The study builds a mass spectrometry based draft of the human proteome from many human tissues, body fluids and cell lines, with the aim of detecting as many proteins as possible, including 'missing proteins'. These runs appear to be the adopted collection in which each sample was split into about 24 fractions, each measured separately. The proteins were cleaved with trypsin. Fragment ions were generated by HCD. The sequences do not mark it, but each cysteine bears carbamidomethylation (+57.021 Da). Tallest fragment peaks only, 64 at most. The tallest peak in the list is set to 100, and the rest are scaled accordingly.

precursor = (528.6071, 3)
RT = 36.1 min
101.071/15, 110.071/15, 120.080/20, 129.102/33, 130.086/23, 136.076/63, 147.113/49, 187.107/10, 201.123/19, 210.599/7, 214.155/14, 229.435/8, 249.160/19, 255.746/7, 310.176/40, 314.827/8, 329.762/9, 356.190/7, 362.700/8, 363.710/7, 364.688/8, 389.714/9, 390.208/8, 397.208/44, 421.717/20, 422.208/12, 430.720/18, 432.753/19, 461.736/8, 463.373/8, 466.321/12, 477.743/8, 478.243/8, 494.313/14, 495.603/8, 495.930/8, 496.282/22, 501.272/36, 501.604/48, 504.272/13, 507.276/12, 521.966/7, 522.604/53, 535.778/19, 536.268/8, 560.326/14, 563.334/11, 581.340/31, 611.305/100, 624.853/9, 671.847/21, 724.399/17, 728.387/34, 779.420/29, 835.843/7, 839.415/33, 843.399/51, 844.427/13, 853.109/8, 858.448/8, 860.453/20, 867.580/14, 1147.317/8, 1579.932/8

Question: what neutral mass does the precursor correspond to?
A neutral mass of 1582.799 Da follows from (m/z − 1.00728) × 3.

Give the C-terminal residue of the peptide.
K, lysine.

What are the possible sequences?
QLRLSM(ox)DIDVSYK
Certainty: almost certain, 99%

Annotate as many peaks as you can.
y1	147.113
y2	310.176
y3	397.208
y4	496.282
y5	611.305
y6	724.399
y6^2	362.700
y7	839.415
y11^2	671.847
y12^2	728.387
b7^2	430.720
y1-18	129.102
y1-17	130.086
b4-17	494.313
b5-17	581.340
b6-17^2	364.688
b7-17	843.399
b7-18^2	421.717
b7-17^2	422.208
b9-18^2	535.778
b9-17^2	536.268
a1	101.071
a2	214.155
prec-64^3	507.276
prec-18^3	522.604
internal VS	187.107
internal LS	201.123
imm. Y	136.076

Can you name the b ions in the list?
b7.

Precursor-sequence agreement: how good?
Error in ppm: -1.9 (calculated m/z 528.6081).